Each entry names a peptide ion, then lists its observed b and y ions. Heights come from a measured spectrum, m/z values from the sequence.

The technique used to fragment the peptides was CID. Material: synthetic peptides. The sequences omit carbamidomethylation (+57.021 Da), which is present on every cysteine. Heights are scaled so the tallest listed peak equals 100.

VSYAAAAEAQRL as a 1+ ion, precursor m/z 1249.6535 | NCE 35
(416.26, 3) [y3]
(421.21, 1) [b4]
(487.30, 48) [y4]
(492.25, 2) [b5]
(563.28, 5) [b6]
(616.34, 12) [y5]
(634.32, 6) [b7]
(687.38, 7) [y6]
(758.42, 8) [y7]
(763.36, 8) [b8]
(829.45, 8) [y8]
(834.40, 10) [b9]
(900.49, 13) [y9]
(962.46, 6) [b10]
(1063.55, 20) [y10]
(1118.56, 100) [b11]
(1150.59, 4) [y11]

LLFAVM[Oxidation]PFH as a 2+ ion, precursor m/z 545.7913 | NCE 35
(227.18, 23) [b2]
(303.15, 3) [y2]
(323.65, 3) [y5²⁺]
(359.17, 2) [y6²⁺]
(374.24, 15) [b3]
(400.20, 29) [y3]
(432.71, 97) [y7²⁺]
(445.28, 20) [b4]
(489.25, 12) [y8²⁺]
(646.30, 38) [y5]
(691.38, 20) [b6]
(717.34, 36) [y6]
(864.41, 100) [y7]
(935.51, 2) [b8]

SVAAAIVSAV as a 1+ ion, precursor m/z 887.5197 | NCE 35
(400.22, 2) [b5]
(513.30, 9) [b6]
(559.34, 4) [y6]
(612.37, 23) [b7]
(630.38, 2) [y7]
(699.40, 18) [b8]
(701.42, 4) [y8]
(770.44, 100) [b9]
(800.49, 4) [y9]